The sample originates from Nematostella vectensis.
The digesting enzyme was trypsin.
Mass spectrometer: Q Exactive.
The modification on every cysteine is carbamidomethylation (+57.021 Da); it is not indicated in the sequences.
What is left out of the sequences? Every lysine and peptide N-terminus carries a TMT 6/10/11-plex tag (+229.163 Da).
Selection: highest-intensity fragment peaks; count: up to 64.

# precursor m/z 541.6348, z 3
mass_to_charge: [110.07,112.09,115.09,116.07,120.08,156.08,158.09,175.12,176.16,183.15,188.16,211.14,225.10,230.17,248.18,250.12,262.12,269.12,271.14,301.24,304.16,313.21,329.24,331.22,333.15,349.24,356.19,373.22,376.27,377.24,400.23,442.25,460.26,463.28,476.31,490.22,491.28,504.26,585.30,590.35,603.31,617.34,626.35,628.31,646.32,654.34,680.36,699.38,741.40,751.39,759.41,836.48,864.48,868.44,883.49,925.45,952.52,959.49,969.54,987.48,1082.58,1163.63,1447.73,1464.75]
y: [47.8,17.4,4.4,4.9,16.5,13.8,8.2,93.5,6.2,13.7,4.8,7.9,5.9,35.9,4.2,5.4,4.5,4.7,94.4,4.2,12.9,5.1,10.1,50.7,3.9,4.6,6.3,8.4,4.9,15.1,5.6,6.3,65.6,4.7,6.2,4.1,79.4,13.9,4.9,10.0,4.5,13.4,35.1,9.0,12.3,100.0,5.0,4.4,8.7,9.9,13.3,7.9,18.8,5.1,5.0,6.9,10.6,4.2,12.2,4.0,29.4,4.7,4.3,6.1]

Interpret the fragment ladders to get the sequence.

The precursor ion at m/z 541.6348 carries charge 3+, so its neutral mass is 1621.883 Da.

y ladder (C-terminus first), start = water + proton (19.018):
y1 175.12: +156.10 = R
y2 331.22: +156.10 = R
y3 460.26: +129.04 = E
y? 646.32: +186.06 = a gap consistent with W, or A + D, or E + G
y? 759.41: +113.09 = L/I
y? 969.54: +210.13 = a gap consistent with L/I + P
From the last y ion to the whole peptide (MH+): 653.35 = a gap that this step does not resolve

b ladder, read from the N-terminal end, beginning with a proton (1.007):
b1 377.24: +376.23 = F with the terminal +229.16
b2 491.28: +114.04 = N
b3 654.34: +163.06 = Y
b4 751.39: +97.05 = P
b5 864.48: +113.09 = L/I
b? 1163.63: +299.15 = a gap consistent with L/I + W
From the final b ion to the full peptide (MH+, water subtracted): 441.25 = a gap that this step does not resolve

Together the steps give FNYPLL[186.06]ERR, with each open stretch written as its mass. Leu and Ile weigh the same, so both are written L.

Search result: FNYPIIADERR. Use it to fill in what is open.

Gap 186.06 -> AD (186.064)
Its calculated mass is 1621.878 Da, and the precursor gives 1621.883.

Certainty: 99%
Labelled peaks: immonium R-NH3 (112.09), immonium F (120.08), y1-NH3 (158.09), y1 (175.12), internal-PI-CO (183.15), internal-PI (211.14), tag ion (230.17), y2-H2O (313.21), y2 (331.22), a1 (349.24), b1 (377.24), y3-H2O (442.25), y3 (460.26), a2 (463.28), b2 (491.28), a3 (626.35), y5-H2O (628.31), y5 (646.32), b3 (654.34), y6-H2O (741.40), b4 (751.39), y6 (759.41), a5 (836.48), b5 (864.48), y8-NH3 (952.52), y8 (969.54), b8 (1163.63)